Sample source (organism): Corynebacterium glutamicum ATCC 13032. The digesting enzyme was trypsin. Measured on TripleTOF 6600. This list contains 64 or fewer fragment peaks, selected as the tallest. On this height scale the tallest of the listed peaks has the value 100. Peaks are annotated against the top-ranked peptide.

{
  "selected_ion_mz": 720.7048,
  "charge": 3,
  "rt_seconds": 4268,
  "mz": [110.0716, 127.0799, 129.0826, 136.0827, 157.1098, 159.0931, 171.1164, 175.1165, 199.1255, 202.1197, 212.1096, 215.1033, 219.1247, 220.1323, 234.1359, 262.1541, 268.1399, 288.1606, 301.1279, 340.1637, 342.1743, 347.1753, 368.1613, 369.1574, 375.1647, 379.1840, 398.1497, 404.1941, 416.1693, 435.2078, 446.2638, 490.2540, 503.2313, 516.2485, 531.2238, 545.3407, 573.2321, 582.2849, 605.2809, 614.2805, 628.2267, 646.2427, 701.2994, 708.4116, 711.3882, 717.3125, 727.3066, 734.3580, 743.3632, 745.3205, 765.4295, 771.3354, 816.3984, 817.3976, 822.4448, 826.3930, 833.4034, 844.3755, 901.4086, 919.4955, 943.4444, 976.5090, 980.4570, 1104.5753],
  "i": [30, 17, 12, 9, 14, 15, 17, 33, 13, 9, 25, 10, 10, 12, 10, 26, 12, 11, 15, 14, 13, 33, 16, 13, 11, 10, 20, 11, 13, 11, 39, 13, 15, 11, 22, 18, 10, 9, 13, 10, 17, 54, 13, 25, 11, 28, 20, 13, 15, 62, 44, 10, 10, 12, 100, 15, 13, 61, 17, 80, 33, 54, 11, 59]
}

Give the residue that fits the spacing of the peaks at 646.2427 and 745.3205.
Here the gap is 99.0778, a match for valine (V) with its residue mass of 99.0684.

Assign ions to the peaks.
- imm H, 110.07
- y1, 175.12
- int. DV, 215.10
- int. HY, 301.13
- a3, 340.16
- b3, 368.16
- int. PGGY, 375.16
- y4, 446.26
- b4, 531.22
- y5, 545.34
- b5-H2O, 628.23
- b5, 646.24
- y6, 708.41
- a6, 717.31
- b6-H2O, 727.31
- b6, 745.32
- y7, 765.43
- y8, 822.44
- b7, 844.38
- y9, 919.50
- b8, 943.44
- y10, 976.51
- y12, 1104.58

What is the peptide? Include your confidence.
TEHYDVVVLGAGPGGYVSAIR
P(correct): 0.99

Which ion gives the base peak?
m/z 822.4448 is identified as y8, representing the last 8 residues (GGYVSAIR), charge 1+.